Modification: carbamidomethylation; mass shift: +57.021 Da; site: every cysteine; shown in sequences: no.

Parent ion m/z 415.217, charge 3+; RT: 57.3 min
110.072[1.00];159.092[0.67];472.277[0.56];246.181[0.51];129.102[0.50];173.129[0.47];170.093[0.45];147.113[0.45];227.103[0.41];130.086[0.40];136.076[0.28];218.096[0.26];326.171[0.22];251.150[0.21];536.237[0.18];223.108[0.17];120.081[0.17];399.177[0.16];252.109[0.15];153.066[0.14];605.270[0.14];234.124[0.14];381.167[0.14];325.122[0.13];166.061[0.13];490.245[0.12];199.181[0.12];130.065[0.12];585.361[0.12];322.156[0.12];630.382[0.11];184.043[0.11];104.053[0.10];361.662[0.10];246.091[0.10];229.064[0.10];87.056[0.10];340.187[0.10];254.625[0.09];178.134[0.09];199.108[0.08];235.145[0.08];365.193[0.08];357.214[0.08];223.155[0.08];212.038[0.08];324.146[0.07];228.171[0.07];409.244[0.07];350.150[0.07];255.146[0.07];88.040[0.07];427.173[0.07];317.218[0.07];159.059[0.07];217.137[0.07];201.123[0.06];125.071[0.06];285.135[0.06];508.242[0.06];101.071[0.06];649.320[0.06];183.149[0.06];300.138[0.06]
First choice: LHNFHWYVK (0.99)
Mods: none
Calculated mass: 1242.6298 Da
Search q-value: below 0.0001
Observed mass: 1242.629 Da
Annotated peaks: 147.113 is y(1), 246.181 is y(2), 409.244 is y(3), 251.150 is b(2), 365.193 is b(3), 649.320 is b(5), 129.102 is y(1)-H2O, 130.086 is y(1)-NH3, 228.171 is y(2)-H2O, 223.155 is a(2), 399.177 is HNF internal, 536.237 is HNFH internal, 87.056 is immonium N, 110.072 is immonium H, 120.081 is immonium F, 136.076 is immonium Y, 159.092 is immonium W

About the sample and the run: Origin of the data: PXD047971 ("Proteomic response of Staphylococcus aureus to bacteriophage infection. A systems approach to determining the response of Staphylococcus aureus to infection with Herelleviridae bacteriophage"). The analysed material came from Staphylococcus aureus. The sample: strain: SA191REV (sequence type 239); material: cells; medium: LB. Cleavage enzyme: trypsin. These spectra were measured on Q Exactive HF.